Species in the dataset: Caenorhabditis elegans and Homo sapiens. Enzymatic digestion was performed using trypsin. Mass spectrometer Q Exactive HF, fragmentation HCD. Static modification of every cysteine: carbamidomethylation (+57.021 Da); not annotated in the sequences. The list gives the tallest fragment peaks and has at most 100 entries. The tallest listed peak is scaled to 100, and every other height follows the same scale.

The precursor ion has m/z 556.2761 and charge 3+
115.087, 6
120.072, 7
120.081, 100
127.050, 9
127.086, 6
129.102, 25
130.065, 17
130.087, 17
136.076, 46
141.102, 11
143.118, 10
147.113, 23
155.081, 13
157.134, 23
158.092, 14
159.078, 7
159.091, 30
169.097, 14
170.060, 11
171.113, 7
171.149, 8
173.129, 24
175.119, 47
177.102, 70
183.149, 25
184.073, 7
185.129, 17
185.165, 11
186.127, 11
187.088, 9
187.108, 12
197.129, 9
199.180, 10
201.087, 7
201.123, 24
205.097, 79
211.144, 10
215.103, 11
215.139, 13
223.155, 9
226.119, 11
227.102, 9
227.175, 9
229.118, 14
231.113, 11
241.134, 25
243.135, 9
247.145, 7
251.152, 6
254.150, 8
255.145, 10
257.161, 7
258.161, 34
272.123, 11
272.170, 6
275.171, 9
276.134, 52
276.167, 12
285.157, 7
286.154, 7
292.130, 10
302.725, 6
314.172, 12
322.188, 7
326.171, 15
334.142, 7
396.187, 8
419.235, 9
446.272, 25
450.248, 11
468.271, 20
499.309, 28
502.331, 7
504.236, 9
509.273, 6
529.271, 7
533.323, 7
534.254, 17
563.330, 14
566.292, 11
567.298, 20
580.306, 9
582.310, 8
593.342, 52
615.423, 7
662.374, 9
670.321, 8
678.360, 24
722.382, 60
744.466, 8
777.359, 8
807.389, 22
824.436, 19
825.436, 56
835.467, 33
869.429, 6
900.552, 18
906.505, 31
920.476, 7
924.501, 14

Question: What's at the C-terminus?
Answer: That is arginine (R).

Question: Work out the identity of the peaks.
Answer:
immonium F	120.081
y(1)-NH3	158.092
immonium W	159.091
a(2)	173.129
y(1)	175.119
b(2)	201.123
y(2)	322.188
y(3)	450.248
y(4)	563.330
y(5)	678.360
y(13)++	777.359

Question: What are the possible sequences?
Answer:
1. ISDWTGESIDLQFR: very strong, 99%

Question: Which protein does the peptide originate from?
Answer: InTestinal NeureXin-like (itx-1, O45000, Caenorhabditis elegans), residues 716 to 729.

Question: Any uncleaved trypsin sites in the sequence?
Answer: None were missed.

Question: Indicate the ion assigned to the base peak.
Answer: mz=120.081; ion=immonium F; description=the immonium ion of phenylalanine